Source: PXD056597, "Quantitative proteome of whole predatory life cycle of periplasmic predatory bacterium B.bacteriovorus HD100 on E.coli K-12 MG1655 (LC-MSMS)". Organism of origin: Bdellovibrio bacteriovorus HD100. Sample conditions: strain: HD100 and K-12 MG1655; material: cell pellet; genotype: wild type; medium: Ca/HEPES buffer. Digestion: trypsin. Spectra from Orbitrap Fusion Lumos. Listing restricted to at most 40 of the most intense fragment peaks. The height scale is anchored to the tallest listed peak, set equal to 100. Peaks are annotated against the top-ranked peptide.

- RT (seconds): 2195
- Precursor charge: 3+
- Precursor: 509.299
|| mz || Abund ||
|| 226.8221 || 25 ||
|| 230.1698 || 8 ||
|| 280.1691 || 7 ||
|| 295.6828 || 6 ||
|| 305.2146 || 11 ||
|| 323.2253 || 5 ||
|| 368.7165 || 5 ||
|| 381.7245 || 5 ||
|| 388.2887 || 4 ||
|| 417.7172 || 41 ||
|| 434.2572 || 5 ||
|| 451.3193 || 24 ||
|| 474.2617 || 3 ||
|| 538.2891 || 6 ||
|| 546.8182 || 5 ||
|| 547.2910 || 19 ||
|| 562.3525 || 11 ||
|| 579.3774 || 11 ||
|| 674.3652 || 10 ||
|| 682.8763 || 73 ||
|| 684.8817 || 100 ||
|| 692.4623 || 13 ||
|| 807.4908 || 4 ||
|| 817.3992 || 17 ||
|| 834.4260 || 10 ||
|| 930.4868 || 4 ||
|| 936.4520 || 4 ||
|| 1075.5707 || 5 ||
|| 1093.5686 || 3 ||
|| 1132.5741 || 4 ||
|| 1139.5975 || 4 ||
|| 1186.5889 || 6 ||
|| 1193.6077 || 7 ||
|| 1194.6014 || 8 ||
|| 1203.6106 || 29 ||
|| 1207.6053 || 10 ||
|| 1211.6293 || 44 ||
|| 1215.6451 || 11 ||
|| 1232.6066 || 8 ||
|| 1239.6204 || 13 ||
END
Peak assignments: 295.6828: b2 2+; 305.2146: intact tag; 417.7172: b4 2+; 434.2572: b1; 451.3193: y1; 474.2617: b5 2+; 538.2891: b6 2+; 546.8182: y6 2+; 579.3774: y2; 692.4623: y3; 807.4908: y4; 817.3992: b4-NH3; 834.4260: b4; 930.4868: b5-NH3; 1075.5707: b6
What it could be:
1) [TMTpro]-EREDLQK[TMTpro] (99%)
Mods: a TMTpro tag on the N-terminus and a TMTpro tag on K7 | Chemical formula: C53[13C]14H114N14[15N]4O21 | Calculated mass: 1524.8757 Da | Bond coverage: 6 of 6 | Protein match: Uncharacterized protein (Bd0794, Q6MPQ3) | Taxon: Bdellovibrio bacteriovorus | Precursor neutral mass: 1524.875 Da | Order not fixed by the main ion series: none